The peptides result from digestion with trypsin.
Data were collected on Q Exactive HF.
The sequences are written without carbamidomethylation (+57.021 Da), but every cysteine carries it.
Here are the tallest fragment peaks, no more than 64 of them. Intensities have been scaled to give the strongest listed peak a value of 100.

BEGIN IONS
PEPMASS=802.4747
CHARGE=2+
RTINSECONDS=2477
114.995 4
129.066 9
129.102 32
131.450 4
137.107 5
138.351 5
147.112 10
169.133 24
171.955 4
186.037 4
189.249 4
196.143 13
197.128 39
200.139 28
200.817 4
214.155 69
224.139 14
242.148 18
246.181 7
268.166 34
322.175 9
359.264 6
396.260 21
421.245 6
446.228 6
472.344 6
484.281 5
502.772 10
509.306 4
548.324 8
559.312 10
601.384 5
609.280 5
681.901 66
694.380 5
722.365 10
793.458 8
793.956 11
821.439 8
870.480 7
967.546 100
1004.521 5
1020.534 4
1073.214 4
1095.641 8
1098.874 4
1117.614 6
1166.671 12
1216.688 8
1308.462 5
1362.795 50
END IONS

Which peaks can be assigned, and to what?
147.11: y1+ | 246.18: y2+ | 359.26: y3+ | 472.34: y4+ | 601.38: y5+ | 870.48: y8+ | 967.55: y9+ | 484.28: y9++ | 1095.64: y10+ | 548.32: y10++ | 1166.67: y11+ | 1362.80: y13+ | 681.90: y13++ | 242.15: b2+ | 509.31: b5+ | 129.10: y1-H2O+ | 224.14: b2-H2O+ | 322.18: b3-NH3+ | 421.25: b4-NH3+ | 214.16: a2+ | 793.46: p-H2O++ | 793.96: p-NH3++ | 169.13: internal PV-CO | 197.13: internal PV | 200.14: internal AK | 268.17: internal PVA | 396.26: internal PVAK

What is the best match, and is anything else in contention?
QIPVAKPGPDEILVK
Conf.: near certain, 99%
Close rivals: n/a

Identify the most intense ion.
Assignment for m/z 967.546: y9+, i.e. the last 9 residues (PGPDEILVK), charge 1+.